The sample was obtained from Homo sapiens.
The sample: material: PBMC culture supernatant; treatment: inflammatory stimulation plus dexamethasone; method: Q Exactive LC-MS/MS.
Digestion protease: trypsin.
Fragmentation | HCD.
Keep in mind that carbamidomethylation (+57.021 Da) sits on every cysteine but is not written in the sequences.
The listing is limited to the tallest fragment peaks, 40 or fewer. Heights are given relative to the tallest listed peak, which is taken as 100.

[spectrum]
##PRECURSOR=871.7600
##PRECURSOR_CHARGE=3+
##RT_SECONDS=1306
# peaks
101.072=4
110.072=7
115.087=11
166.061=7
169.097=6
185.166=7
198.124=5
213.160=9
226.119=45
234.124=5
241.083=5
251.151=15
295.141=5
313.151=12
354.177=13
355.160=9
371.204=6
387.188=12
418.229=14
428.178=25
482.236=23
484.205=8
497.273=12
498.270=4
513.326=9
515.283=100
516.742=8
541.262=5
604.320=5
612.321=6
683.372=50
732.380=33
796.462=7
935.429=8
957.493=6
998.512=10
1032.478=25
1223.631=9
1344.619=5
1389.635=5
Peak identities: 418.229 [y4]; 515.283 [y5 +P]; 683.372 [y7 +PA]; 796.462 [y8 +I]; 998.512 [y10 +SD]; 1223.631 [y12 +PQ]; 612.321 [y12²⁺]; 251.151 [b2 +IH]; 604.320 [b5 +PQQ]; 732.380 [b6 +Q]; 957.493 [b8 +PQ]; 1389.635 [b12]; 497.273 [y5-H2O]; 169.097 [int. PA]; 198.124 [int. PQ-CO]; 226.119 [int. PQ]; 295.141 [int. SPQ-H2O]; 313.151 [int. SPQ]; 354.177 [int. PQQ]; 355.160 [int. PQE]; 428.178 [int. PQSD]; 482.236 [int. PQQQ]; 484.205 [int. PQEE]; 541.262 [int. PQSDI]; 101.072 [Q immonium]; 110.072 [H immonium]
Best match: IHPQQQPQEESSPQSDIPAPPSSK as its M+1 isotope (90%)
Modifications: none | Formula: C111H174N32O41 | Explained intensity: 79% | Backbone bonds with an ion: 10 of 23 | Protein match: Neutrophil cytosol factor 2 (NCF2, P19878) | Position in protein: 301-324 | Taxon: Homo sapiens | Observed mass: 2612.258 Da (M+1 peak)